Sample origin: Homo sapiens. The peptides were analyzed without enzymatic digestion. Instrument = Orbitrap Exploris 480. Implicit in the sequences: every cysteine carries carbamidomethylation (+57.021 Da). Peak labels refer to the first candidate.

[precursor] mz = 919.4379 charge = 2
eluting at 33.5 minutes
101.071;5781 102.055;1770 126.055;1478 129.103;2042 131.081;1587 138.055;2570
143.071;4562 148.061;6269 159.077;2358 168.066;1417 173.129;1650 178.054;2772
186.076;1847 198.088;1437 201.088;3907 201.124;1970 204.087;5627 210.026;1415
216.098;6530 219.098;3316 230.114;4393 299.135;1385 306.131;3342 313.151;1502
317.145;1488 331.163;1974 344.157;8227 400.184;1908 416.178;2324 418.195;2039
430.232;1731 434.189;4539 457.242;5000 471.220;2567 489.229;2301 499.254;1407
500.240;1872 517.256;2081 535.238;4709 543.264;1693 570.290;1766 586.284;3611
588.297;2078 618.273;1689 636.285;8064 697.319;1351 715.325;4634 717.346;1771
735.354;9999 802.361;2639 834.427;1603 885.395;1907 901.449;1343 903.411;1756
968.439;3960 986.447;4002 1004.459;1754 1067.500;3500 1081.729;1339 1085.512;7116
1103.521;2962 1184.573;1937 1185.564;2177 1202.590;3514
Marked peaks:
101.071	immonium Q
102.055	immonium E
131.081	internal SA-CO
148.061	y(1)
159.077	internal SA
173.129	internal TV-CO
198.088	b(2)-H2O
201.088	y(2)-H2O
201.124	internal TV
216.098	b(2)
219.098	y(2)
230.114	internal TQ
299.135	internal TQS-H2O
306.131	y(3)
313.151	internal TTQ-H2O
317.145	internal TQS
331.163	internal TTQ
344.157	b(3)
416.178	y(4)-H2O
418.195	internal TTQS
430.232	internal VTTQ
434.189	y(4)
457.242	b(4)
499.254	internal QQIE
500.240	internal QIEE
535.238	y(5)
586.284	b(5)
618.273	y(6)-H2O
636.285	y(6)
697.319	b(6)-H2O
715.325	b(6)
717.346	y(7)-H2O
735.354	y(7)
802.361	b(7)
834.427	y(8)
885.395	b(8)-H2O
903.411	b(8)
986.447	b(9)-H2O
1004.459	b(9)
1085.512	b(10)-H2O
1103.521	b(10)
1184.573	b(11)-H2O
1185.564	b(11)-NH3
1202.590	b(11)
Peptide call: SQQIEESTTVVTTQSAE (high)
Molecular formula: C74H124N20O34 | Calculated mass: 1836.8589 Da | Mass error: +1.3 ppm | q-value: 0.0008 | Source protein: Keratin, type I cytoskeletal 18 (KRT18, P05783) | Neutral mass: 1836.861 Da